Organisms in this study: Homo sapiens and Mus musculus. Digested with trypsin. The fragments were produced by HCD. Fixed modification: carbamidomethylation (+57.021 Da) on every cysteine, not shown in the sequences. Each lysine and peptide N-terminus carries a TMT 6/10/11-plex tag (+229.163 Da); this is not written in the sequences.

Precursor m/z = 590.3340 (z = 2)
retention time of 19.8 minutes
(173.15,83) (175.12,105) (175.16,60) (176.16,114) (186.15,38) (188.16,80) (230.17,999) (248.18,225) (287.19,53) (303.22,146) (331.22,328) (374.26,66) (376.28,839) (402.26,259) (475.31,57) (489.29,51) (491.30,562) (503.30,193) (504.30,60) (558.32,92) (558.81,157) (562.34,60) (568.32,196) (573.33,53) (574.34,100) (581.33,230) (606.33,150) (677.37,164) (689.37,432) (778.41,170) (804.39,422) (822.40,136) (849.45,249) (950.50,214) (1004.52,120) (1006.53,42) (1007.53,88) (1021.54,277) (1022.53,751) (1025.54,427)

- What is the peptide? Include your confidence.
  TATADDK [0.99]

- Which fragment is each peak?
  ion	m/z
intact tag	230.17
a1+	303.22
b1+	331.22
a2+	374.26
y1+	376.28
b2+	402.26
a3+	475.31
y2+	491.30
b3+	503.30
b4+	574.34
parent-H2O++	581.33
y3+	606.33
y4+	677.37
b5+	689.37
y5+	778.41
b6+	804.39
y6+	849.45

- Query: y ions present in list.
  y1, y2, y3, y4, y5 and y6.